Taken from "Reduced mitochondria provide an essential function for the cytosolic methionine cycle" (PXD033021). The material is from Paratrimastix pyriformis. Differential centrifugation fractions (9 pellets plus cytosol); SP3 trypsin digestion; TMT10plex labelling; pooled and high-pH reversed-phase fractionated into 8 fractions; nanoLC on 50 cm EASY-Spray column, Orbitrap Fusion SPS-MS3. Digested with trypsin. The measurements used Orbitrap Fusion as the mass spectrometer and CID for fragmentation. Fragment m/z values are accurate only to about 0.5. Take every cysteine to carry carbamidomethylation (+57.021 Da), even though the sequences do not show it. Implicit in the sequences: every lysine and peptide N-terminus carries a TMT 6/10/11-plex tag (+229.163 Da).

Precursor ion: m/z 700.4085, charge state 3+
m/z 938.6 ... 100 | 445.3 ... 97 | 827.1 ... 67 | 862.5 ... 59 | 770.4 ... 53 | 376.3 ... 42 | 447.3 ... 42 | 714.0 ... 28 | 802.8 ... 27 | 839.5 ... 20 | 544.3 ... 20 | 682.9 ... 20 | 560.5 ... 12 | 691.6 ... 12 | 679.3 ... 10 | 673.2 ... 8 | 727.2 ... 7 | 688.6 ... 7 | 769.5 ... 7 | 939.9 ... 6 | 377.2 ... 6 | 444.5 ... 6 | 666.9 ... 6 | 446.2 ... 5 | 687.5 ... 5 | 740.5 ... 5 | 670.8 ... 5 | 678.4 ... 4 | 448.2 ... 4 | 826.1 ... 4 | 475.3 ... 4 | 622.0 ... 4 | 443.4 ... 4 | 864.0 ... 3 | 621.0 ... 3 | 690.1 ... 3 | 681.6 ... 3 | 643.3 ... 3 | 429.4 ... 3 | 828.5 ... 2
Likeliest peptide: QDNQLGVEELALLAK
Estimated probability: 90%
PTMs: only the fixed ones | Calculated mass: 2098.2040 Da | Cleavages seen: 7 of 14 | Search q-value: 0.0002 | Source protein: Transcription initiation factor TFIID subunit 13 (PAPYR_5971, A0ABQ8UGC0) | Position in protein: 57-71 | Species: Paratrimastix pyriformis | Observed mass: 2098.204 Da
Labelled peaks:
m/z 938.6 ... 100 "unknown" | 445.3 ... 97 "a2+" | 827.1 ... 67 "b13++" | 862.5 ... 59 "b14++" | 770.4 ... 53 "b12++" | 376.3 ... 42 "y1+" | 447.3 ... 42 "y2+" | 714.0 ... 28 "b11++" | 802.8 ... 27 "unknown" | 839.5 ... 20 "y6-H2O+" | 544.3 ... 20 "unknown" | 682.9 ... 20 "unknown" | 560.5 ... 12 "y3+" | 691.6 ... 12 "unknown" | 679.3 ... 10 "unknown" | 673.2 ... 8 "unknown" | 727.2 ... 7 "unknown" | 688.6 ... 7 "unknown" | 769.5 ... 7 "unknown" | 939.9 ... 6 "unknown" | 377.2 ... 6 "y1+ iso1" | 444.5 ... 6 "unknown" | 666.9 ... 6 "unknown" | 446.2 ... 5 "unknown" | 687.5 ... 5 "unknown" | 740.5 ... 5 "unknown" | 670.8 ... 5 "unknown" | 678.4 ... 4 "b10++" | 448.2 ... 4 "y2+ iso1" | 826.1 ... 4 "unknown" | 475.3 ... 4 "unknown" | 622.0 ... 4 "b9++" | 443.4 ... 4 "unknown" | 864.0 ... 3 "unknown" | 621.0 ... 3 "unknown" | 690.1 ... 3 "unknown" | 681.6 ... 3 "unknown" | 643.3 ... 3 "unknown" | 429.4 ... 3 "unknown" | 828.5 ... 2 "b5+"